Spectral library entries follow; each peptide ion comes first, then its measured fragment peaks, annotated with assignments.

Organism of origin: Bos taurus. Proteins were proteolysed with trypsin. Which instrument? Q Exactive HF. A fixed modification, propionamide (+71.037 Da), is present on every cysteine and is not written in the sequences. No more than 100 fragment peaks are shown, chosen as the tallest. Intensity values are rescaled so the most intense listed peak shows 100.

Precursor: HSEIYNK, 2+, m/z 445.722
70.066	14	?
72.045	3	?
72.081	12	?
73.047	8	?
74.061	9	?
75.056	6	?
84.045	8	imm(E-18)
84.081	50	imm(K-17)
86.097	26	imm(L/I)
87.056	13	imm(N)
88.040	7	?
91.057	6	?
101.071	6	?
101.108	4	imm(K)
102.055	8	imm(E)
110.063	3	?
110.071	100	imm(H)
112.087	5	?
115.087	3	?
120.081	3	?
128.081	3	?
129.066	3	?
129.102	90	y1-18
130.086	22	y1-17
130.097	4	?
136.076	24	imm(Y)
138.066	4	?
141.065	7	?
147.100	3	?
147.113	45	y1
149.045	3	?
156.077	5	?
157.097	4	?
158.092	6	?
159.076	7	?
167.055	5	?
171.076	3	?
175.119	17	?
180.076	3	?
186.087	20	?
187.071	11	?
187.088	3	?
188.104	4	?
197.103	4	a2
199.108	3	?
199.143	4	?
201.086	3	?
201.123	6	?
204.133	3	?
208.109	3	?
209.092	6	?
212.952	3	?
212.974	6	?
216.098	4	?
217.081	6	?
225.098	25	b2
226.119	20	?
230.113	5	?
230.150	4	?
231.113	6	?
234.144	6	?
242.149	3	?
244.129	9	y2-17
245.077	3	?
246.157	15	?
248.161	17	?
258.141	3	?
259.109	3	?
260.197	10	?
261.156	17	y2
262.139	5	?
278.112	3	?
288.203	5	?
299.171	18	?
306.118	4	?
330.163	4	int SEI
336.128	4	b3-18
341.020	3	?
354.141	14	b3
359.028	31	?
394.681	3	?
395.177	3	?
424.217	7	y3
428.193	4	?
428.258	10	?
433.853	3	?
434.181	3	?
436.714	18	precursor-18^2+
439.228	6	a4
449.217	5	b4-18
467.224	23	b4
602.290	5	a5
612.274	4	b5-18
630.286	8	b5
660.378	3	?
666.346	3	y5
727.300	3	b6-17
744.331	3	b6
753.374	6	y6
763.356	3	?
ID confidence: near certain, 99%

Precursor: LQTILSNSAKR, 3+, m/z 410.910
86.097	100	imm(L/I)
101.071	7	imm(Q)
110.071	11	?
120.081	9	?
129.102	11	?
131.118	23	?
136.076	9	?
175.119	13	y1
177.973	6	?
187.144	53	int TI-28
199.180	7	?
212.965	20	?
215.139	20	int TI
225.123	10	b2-17
236.290	6	?
242.149	15	b2
331.683	12	y6^2+
388.224	23	y7^2+
444.771	10	y8^2+
495.290	7	y9^2+
584.315	12	?
662.358	29	y6
775.443	38	y7
ID confidence: near certain, 99%

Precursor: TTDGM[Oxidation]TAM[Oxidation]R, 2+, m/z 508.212
74.060	36	a1
79.366	13	?
84.045	18	?
84.081	18	?
86.097	19	?
87.236	15	?
110.526	16	?
112.076	22	?
116.155	15	?
121.846	17	?
125.081	18	?
129.102	31	?
130.086	73	?
145.680	16	?
147.112	22	?
156.829	19	?
157.097	43	?
159.076	18	?
175.107	100	a2
189.087	65	?
203.102	59	b2
217.082	64	?
303.551	25	?
303.583	25	?
323.327	16	?
393.188	36	y3
407.160	22	y7^2+
444.214	19	?
445.192	33	?
457.690	42	y8^2+
477.192	27	?
494.234	20	y4
555.285	18	?
582.830	15	?
634.299	18	?
749.328	82	?
813.314	50	y7
890.132	16	?
945.495	23	?
981.593	19	?
ID confidence: very likely, 95%

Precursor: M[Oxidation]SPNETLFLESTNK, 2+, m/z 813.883
116.259	13	?
126.791	14	?
129.102	30	y1-18
136.076	19	?
142.844	12	?
143.082	24	?
147.113	24	y1
169.133	47	?
197.128	18	?
200.104	13	?
207.080	78	a2
210.087	37	?
212.103	38	int PN
212.956	40	?
212.981	25	?
226.119	14	?
228.097	58	?
235.074	60	b2
239.237	14	?
242.114	17	?
259.141	19	?
271.139	16	?
299.134	50	int SPN
303.566	19	?
307.172	15	?
331.361	13	?
341.143	32	int PNE
342.175	15	?
439.228	16	?
449.233	50	y4
476.284	19	?
478.536	17	?
578.274	51	y5
585.300	28	?
602.295	15	?
672.375	21	?
674.379	71	?
691.355	40	y6
696.855	100	y12^2+
702.356	17	?
729.390	23	?
781.888	20	precursor-64^2+
782.407	20	?
787.192	15	?
796.370	18	?
804.416	22	?
804.903	26	?
805.390	31	precursor-17^2+
838.432	84	y7
871.449	17	?
951.501	36	y8
986.948	19	?
1052.555	39	y9
1095.533	25	?
1181.584	26	y10
1182.617	18	?
1291.653	18	?
1295.649	22	y11
1392.708	66	y12
ID confidence: very likely, 90%

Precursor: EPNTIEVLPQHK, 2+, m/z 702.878
110.071	14	imm(H)
129.103	21	y1-18
147.113	18	y1
171.076	9	?
173.130	9	?
175.119	10	?
188.103	20	?
198.088	19	?
199.107	14	a2
201.124	31	?
204.135	22	?
209.092	11	b2-18
212.956	14	?
261.156	100	?
266.162	13	y2-18
284.172	27	y2
323.135	10	b3-18
330.166	65	?
339.875	8	?
363.179	9	int PQH
374.239	100	?
379.162	13	?
381.190	9	?
387.188	11	?
396.187	13	?
406.172	56	?
424.181	41	b4-18
443.249	17	int TIEV
474.235	11	?
482.268	12	?
485.275	15	?
491.268	25	?
492.257	9	y4-17
500.275	11	?
503.284	47	?
509.282	96	y4
519.256	23	?
537.262	20	b5-18
557.293	12	?
622.367	26	y5
666.314	10	b6-18
685.383	15	?
721.436	21	y6
747.372	10	?
832.468	18	y7-18
848.428	21	?
850.479	70	y7
963.564	23	y8
1018.543	10	?
1178.630	9	?
ID confidence: near certain, 99%

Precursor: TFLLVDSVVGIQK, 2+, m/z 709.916
101.071	23	imm(Q)
102.055	12	?
106.187	10	?
120.081	76	imm(F)
129.102	26	y1-18
147.113	22	y1
154.231	14	?
159.078	15	?
175.119	15	?
183.150	15	?
199.181	17	int LL-28
201.124	29	?
221.129	80	a2
227.176	15	int LL
229.118	13	?
233.136	13	?
233.165	36	int FL-28
249.123	100	b2
258.142	11	y2-17
261.159	18	int FL
264.850	11	?
275.175	13	y2
303.564	27	?
329.538	12	?
329.589	11	?
362.208	62	b3
443.265	21	?
445.277	22	y4
475.288	17	b4
533.129	14	?
566.822	12	?
701.091	15	?
701.456	14	?
705.232	12	?
720.620	12	?
845.468	32	y8
944.537	48	y9
1057.625	15	y10
1170.717	18	y11
ID confidence: near certain, 99%